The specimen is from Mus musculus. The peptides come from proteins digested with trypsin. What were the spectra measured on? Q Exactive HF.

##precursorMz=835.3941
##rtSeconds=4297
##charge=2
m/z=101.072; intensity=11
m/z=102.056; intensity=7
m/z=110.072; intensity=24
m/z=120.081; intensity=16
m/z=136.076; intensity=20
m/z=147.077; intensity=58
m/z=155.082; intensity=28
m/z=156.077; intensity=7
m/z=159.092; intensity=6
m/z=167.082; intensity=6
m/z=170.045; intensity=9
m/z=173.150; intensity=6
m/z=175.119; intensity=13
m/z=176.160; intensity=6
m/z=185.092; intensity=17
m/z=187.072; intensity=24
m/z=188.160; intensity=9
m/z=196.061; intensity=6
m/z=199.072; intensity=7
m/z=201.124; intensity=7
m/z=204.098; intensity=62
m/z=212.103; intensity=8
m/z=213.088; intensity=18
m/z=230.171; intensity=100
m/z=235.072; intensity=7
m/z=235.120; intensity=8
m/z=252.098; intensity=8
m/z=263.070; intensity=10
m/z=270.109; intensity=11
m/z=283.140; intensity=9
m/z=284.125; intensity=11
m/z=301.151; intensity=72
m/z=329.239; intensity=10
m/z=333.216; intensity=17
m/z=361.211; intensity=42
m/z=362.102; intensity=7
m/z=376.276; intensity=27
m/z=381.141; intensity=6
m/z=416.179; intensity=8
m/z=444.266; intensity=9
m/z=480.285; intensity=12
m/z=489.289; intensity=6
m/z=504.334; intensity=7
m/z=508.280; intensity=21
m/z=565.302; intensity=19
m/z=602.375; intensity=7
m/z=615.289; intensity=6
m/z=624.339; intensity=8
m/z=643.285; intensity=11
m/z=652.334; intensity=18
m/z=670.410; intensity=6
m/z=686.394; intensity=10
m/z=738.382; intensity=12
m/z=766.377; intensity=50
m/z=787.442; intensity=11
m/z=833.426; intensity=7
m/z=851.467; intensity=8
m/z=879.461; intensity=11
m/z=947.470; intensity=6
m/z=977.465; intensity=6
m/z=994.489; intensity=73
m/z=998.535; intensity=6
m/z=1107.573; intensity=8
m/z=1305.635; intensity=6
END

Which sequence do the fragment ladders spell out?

Precursor at m/z 835.3941 and 2+, hence neutral mass 1668.774 Da.

Start at 19.018 (water plus a proton) and follow the y series from the C-terminus:
y1 147.077: +128.059 = Q
y2 204.098: +57.021 = G
y3 301.151: +97.053 = P
y4 416.179: +115.028 = D
From the last y ion to the whole peptide (MH+): 1253.60 = a gap, left open

b series read N-terminus first; origin at a proton (1.007):
b1 361.211: +360.204 = M with the terminal +229.16
b2 508.280: +147.069 = F
b3 565.302: +57.022 = G
b4 652.334: +87.032 = S
b5 766.377: +114.043 = N
b6 879.461: +113.084 = L/I
b7 994.489: +115.028 = D
b8 1107.573: +113.084 = L/I

The complement of y 416.179 lies 147.04 from b 1107.573: M(+15.99)

matched_peptide = [TMT6plex]-MFGSNLDLM[Oxidation]DPGQ; calculated_mass = 1668.769 Da. Caveat: nothing in these steps tells L from I.

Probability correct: 0.99
Marked peaks:
- 230.171: whole tag
- 994.489: b7
- 301.151: y3
- 204.098: y2
- 147.077: y1
- 766.377: b5
- 361.211: b1
- 155.082: internal PG
- 187.072: y2-NH3
- 508.280: b2
- 565.302: b3
- 213.088: internal DP
- 652.334: b4
- 333.216: a1
- 185.092: internal DP-CO
- 120.081: immonium F
- 738.382: a5
- 480.285: a2
- 879.461: b6
- 270.109: internal DPG
- 284.125: y3-NH3
- 101.072: immonium Q
- 263.070: internal M[Oxidation]D
- 283.140: y3-H2O
- 416.179: y4
- 624.339: a4
- 1107.573: b8
- 851.467: a6
- 977.465: b7-NH3
- 1305.635: b10-CH4SO